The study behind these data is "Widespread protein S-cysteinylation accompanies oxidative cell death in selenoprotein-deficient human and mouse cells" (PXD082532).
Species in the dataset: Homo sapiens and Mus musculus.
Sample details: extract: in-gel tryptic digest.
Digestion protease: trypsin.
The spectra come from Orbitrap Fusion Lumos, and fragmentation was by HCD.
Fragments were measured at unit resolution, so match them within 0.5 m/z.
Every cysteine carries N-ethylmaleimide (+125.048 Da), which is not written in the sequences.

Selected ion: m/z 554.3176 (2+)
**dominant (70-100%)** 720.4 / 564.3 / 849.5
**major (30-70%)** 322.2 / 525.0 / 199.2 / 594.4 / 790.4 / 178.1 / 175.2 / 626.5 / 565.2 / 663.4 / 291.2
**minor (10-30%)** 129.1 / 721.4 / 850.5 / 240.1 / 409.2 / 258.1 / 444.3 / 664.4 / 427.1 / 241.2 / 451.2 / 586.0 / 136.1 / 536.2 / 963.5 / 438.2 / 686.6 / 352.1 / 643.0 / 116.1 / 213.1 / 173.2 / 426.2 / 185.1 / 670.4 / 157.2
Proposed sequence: TAYAEKLRR (0.60)
Precursor neutral mass: 1106.621 Da
Ion assignments:
* 175.2 = y1
* 444.3 = y3
* 173.2 = b2
* 536.2 = b5
* 157.2 = y1-H2O
* 426.2 = y3-H2O
* 136.1 = imm. Y